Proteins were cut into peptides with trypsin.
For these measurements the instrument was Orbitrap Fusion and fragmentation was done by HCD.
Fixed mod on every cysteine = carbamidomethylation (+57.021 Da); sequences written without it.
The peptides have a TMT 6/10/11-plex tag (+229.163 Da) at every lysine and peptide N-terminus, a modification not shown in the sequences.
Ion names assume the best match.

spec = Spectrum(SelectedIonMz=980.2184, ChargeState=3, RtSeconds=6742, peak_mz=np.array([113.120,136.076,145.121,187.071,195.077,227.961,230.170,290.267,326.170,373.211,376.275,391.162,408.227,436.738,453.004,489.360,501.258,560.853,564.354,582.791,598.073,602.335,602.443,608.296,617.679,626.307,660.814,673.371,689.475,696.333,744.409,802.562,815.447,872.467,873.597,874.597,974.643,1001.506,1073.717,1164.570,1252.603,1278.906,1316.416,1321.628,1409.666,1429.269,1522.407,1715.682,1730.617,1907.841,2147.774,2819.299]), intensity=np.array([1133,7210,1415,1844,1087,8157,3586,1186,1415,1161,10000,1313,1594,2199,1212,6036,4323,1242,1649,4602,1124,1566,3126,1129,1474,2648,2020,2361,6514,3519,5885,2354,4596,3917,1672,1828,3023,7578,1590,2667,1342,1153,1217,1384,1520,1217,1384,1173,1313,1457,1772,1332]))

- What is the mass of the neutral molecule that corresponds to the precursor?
  Neutral mass = 3 × (m/z − 1.00728) = 2937.633 Da.

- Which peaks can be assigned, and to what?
  376.28  y1
489.36  y2
602.44  y3
689.48  y4
802.56  y5
873.60  y6
974.64  y7
1073.72  y8
602.34  b4
673.37  b5
744.41  b6
815.45  b7
872.47  b8
1001.51  b9
1164.57  b10
1409.67  b13
187.07  DA internal
373.21  TAIS internal
136.08  imm(Y)
230.17  cleaved tag
874.60  y6 isotope

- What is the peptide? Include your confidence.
  AVSDAAAGEYSSAIETLVTAISLIK
How sure: 0.99

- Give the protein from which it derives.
  Cleavage and polyadenylation specificity factor subunit 6 (Cpsf6, Q9VSH4), residues 466 to 490.

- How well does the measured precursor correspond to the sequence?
  The m/z calculates to 980.2178, so the error is +0.6 ppm.

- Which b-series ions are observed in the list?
  b4, b5, b6, b7, b8, b9, b10 and b13.